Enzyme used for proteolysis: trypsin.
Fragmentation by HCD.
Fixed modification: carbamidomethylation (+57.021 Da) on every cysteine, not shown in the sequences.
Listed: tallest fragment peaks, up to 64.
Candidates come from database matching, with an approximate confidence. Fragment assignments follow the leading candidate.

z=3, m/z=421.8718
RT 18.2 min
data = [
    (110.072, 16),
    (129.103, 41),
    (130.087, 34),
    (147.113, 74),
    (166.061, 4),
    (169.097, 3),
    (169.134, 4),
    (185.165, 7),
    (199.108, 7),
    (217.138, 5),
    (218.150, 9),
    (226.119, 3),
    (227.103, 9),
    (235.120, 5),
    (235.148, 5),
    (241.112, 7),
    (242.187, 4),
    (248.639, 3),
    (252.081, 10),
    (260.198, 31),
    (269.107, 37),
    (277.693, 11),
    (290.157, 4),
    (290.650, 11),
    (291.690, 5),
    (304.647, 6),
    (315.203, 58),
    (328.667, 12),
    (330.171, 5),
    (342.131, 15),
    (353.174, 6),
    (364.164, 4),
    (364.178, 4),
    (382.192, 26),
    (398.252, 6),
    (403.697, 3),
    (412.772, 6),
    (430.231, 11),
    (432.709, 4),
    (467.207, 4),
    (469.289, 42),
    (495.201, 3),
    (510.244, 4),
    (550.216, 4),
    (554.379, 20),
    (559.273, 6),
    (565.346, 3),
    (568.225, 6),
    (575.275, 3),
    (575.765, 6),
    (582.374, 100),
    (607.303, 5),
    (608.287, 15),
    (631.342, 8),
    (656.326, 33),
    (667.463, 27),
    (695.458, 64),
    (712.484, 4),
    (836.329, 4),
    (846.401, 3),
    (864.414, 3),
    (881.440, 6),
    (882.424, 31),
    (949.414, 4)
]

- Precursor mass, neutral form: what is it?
  The value is 1262.594 Da, the product of (m/z − 1.00728) and 3.

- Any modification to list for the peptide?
  Yes, the peptide is modified: deamidation on Q5.

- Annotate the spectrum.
  147.113 (y1 +K), 218.150 (y2 +A), 315.203 (y3 +P), 430.231 (y4 +D), 559.273 (y5 +E), 656.326 (y6 +P), 328.667 (y6++), 882.424 (y8 +PQ[+0.9840]), 510.244 (y9++ +H), 575.765 (y10++ +M), 382.192 (b3 +LMH), 608.287 (b5 +PQ[+0.9840]), 304.647 (b5++), 353.174 (b6++ +P), 949.414 (b8 +ED), 129.103 (y1-H2O), 130.087 (y1-NH3), 864.414 (y8-H2O), 432.709 (y8-H2O++), 364.178 (b3-H2O), 217.138 (a2), 342.131 (internal PED), 364.164 (internal HPQ[+0.9840]), 495.201 (internal MHPQ[+0.9840]), 568.225 (internal PQ[+0.9840]PED), 110.072 (immonium H)

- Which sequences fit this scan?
  LMHPQ[+0.9840]PEDPAK - 0.99

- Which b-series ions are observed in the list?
  b3, b5, b6 and b8.

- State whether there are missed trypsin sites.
  It has none.

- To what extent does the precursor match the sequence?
  The calculated m/z is 421.8728, so the error is -2.3 ppm.

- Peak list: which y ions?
  y1, y2, y3, y4, y5, y6, y8, y9 and y10.